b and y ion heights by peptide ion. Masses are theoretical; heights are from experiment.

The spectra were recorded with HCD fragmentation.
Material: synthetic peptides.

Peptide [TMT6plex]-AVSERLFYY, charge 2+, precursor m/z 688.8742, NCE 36
182.081:0.211 (y1)
301.207:0.710 (b1)
345.145:0.553 (y2)
386.729:1.000 (b5++)
400.276:0.737 (b2)
443.271:0.211 (b6++)
487.308:0.395 (b3)
516.806:0.526 (b7++)
598.337:0.684 (b8++)
616.350:0.658 (b4)
761.398:0.605 (y5)
772.451:0.053 (b5)
890.441:0.132 (y6)
977.473:0.579 (y7)
1032.604:0.132 (b7)
1076.541:0.869 (y8)

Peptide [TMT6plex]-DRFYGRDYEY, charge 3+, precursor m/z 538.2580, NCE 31
182.081:1.000 (y1)
251.153:0.549 (b2++)
345.197:0.419 (b1)
406.219:0.065 (b4++)
434.729:0.097 (b5++)
512.780:0.097 (b6++)
570.293:0.290 (b7++)
634.788:0.581 (y9++)
716.346:0.129 (b9++)
802.337:0.323 (y6)
965.400:0.355 (y7)
1112.468:0.323 (y8)

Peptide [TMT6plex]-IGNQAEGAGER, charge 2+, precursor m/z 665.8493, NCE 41
175.119:1.000 (y1)
343.254:0.360 (b1)
361.183:0.100 (y3)
400.276:0.190 (b2)
432.220:0.130 (y4)
489.242:0.750 (y5)
514.319:0.330 (b3)
618.284:0.100 (y6)
642.377:0.460 (b4)
689.321:0.160 (y7)
713.414:0.360 (b5)
817.380:0.110 (y8)
842.457:0.290 (b6)
899.478:0.280 (b7)
931.423:0.070 (y9)
970.516:0.100 (b8)
988.444:0.640 (y10)
1027.537:0.090 (b9)

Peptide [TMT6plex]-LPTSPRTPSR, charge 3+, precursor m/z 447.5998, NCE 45
175.119:0.440 (y1)
180.106:0.020 (y3++)
262.151:0.040 (y2)
343.254:1.000 (b1)
357.206:0.040 (y6++)
359.204:0.220 (y3)
400.722:0.020 (y7++)
440.307:0.050 (b2)
441.274:0.030 (b6++)
451.246:0.020 (y8++)
460.251:0.140 (y4)
499.773:0.110 (y9++)
541.355:0.120 (b3)
628.387:0.060 (b4)
998.538:0.010 (y9)

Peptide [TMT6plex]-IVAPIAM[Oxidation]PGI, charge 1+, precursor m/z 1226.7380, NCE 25
286.176:0.060 (y3)
343.254:0.060 (b1)
433.212:0.040 (y4)
442.323:0.210 (b2)
504.249:0.030 (y5)
513.360:0.540 (b3)
610.413:0.040 (b4)
714.385:0.420 (y7)
723.497:0.310 (b5)
785.423:0.160 (y8)
794.534:0.470 (b6)
884.491:0.040 (y9)
941.569:1.000 (b7)
1095.643:0.030 (b9)

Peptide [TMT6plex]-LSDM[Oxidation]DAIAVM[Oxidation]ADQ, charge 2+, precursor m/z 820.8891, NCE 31
147.076:0.530 (y1)
262.103:0.430 (y2)
333.140:0.180 (y3)
343.254:0.110 (b1)
430.286:0.050 (b2)
480.176:0.380 (y4)
545.313:0.190 (b3)
579.244:0.090 (y5)
650.281:0.070 (y6)
692.349:0.050 (b4)
807.376:0.390 (b5)
878.413:0.950 (b6)
991.497:0.970 (b7)
1062.534:1.000 (b8)
1161.602:0.510 (b9)
1308.638:0.080 (b10)
1379.675:0.030 (b11)

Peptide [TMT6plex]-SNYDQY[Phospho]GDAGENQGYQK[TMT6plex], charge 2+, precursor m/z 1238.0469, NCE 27
317.202:0.140 (b1)
376.276:0.450 (y1)
431.245:0.170 (b2)
504.334:0.240 (y2)
594.308:0.230 (b3)
667.398:0.110 (y3)
709.335:1.000 (b4)
724.419:0.190 (y4)
837.394:0.160 (b5)
852.478:0.130 (y5)
966.521:0.240 (y6)
1080.424:0.240 (b6)
1095.563:0.090 (y7)
1152.585:0.190 (y8)
1223.622:0.850 (y9)
1252.472:0.920 (b8)
1323.509:0.110 (b9)
1395.670:0.150 (y11)
1638.700:0.120 (y12)
1766.758:0.150 (y13)

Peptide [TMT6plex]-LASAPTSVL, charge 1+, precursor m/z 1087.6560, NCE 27
343.254:0.130 (b1)
414.291:0.200 (b2)
501.323:0.260 (b3)
516.303:0.150 (y5)
572.361:1.000 (b4)
587.340:0.040 (y6)
669.413:0.030 (b5)
745.409:0.020 (y8)
770.461:0.110 (b6)
857.493:0.230 (b7)
956.561:0.420 (b8)

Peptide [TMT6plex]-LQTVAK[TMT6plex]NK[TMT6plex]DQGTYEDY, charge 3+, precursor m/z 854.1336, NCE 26
182.081:0.029 (y1)
297.108:0.057 (y2)
343.254:0.171 (b1)
471.313:0.086 (b2)
550.366:0.086 (b6++)
572.361:0.029 (b3)
607.387:0.086 (b7++)
671.429:0.057 (b4)
742.466:0.029 (b5)
786.016:0.086 (b8++)
843.529:1.000 (b9++)
875.342:0.200 (y7)
907.559:0.057 (b10++)
909.967:0.029 (y11++)
945.486:0.057 (y12++)
986.593:0.029 (b12++)
1109.573:0.086 (y15++)

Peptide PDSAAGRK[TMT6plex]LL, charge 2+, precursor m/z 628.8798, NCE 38
213.087:0.080 (b2)
300.119:0.090 (b3)
371.156:0.040 (b4)
408.287:0.010 (y5++)
442.193:0.020 (b5)
443.805:0.030 (y6++)
479.324:0.020 (y7++)
506.790:0.030 (b8++)
522.840:1.000 (y8++)
563.333:0.050 (b9++)
580.353:0.050 (y9++)
602.444:0.070 (y3)
655.316:0.030 (b7)
815.566:0.020 (y5)
1044.673:0.030 (y8)
1159.700:0.020 (y9)

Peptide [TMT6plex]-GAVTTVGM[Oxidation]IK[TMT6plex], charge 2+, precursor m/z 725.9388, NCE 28
287.192:0.250 (b1)
358.229:0.600 (b2)
376.276:0.940 (y1)
457.297:1.000 (b3)
489.360:0.300 (y2)
558.345:0.520 (b4)
636.395:0.090 (y3)
659.393:0.540 (b5)
758.461:0.600 (b6)
792.485:0.220 (y5)
815.482:0.170 (b7)
893.533:0.210 (y6)
962.518:0.200 (b8)
994.580:0.330 (y7)
1075.602:0.140 (b9)
1093.649:0.150 (y8)

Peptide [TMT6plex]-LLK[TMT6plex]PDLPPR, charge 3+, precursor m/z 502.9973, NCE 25
175.119:0.030 (y1)
343.254:0.020 (b1)
369.224:0.030 (y3)
407.302:0.090 (b3++)
456.338:0.010 (b2)
482.309:0.550 (y4)
513.342:1.000 (b5++)
526.327:0.020 (y7++)
569.884:0.130 (b6++)
582.869:0.030 (y8++)
618.410:0.020 (b7++)
666.936:0.020 (b8++)
694.388:0.040 (y6)

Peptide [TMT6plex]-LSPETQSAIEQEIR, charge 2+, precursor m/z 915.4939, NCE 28
175.119:0.280 (y1)
288.203:0.460 (y2)
343.254:0.900 (b1)
417.246:0.040 (y3)
430.286:1.000 (b2)
545.304:0.350 (y4)
656.382:0.240 (b4)
674.347:0.080 (y5)
700.854:0.040 (y12++)
744.370:0.050 (y13++)
757.429:0.090 (b5)
787.431:0.080 (y6)
858.468:0.110 (y7)
885.488:0.150 (b6)
945.500:0.150 (y8)
972.520:0.090 (b7)
1043.557:0.120 (b8)
1073.559:0.060 (y9)
1156.641:0.170 (b9)
1174.606:0.160 (y10)
1285.684:0.190 (b10)
1303.649:0.040 (y11)
1400.702:0.470 (y12)
1413.742:0.040 (b11)
1487.734:0.320 (y13)
1542.785:0.120 (b12)
1655.869:0.050 (b13)

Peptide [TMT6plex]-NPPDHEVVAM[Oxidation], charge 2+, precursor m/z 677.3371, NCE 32
166.053:0.070 (y1)
237.090:0.090 (y2)
336.159:0.030 (y3)
344.213:0.050 (b1)
395.706:0.200 (b5++)
460.227:1.000 (b6++)
509.761:0.650 (b7++)
559.296:0.220 (b8++)
594.814:0.080 (b9++)
653.346:0.130 (b4)
790.405:0.060 (b5)
919.447:0.100 (b6)
1010.461:0.030 (y9)
1018.516:0.080 (b7)
1117.584:0.040 (b8)
1188.621:0.010 (b9)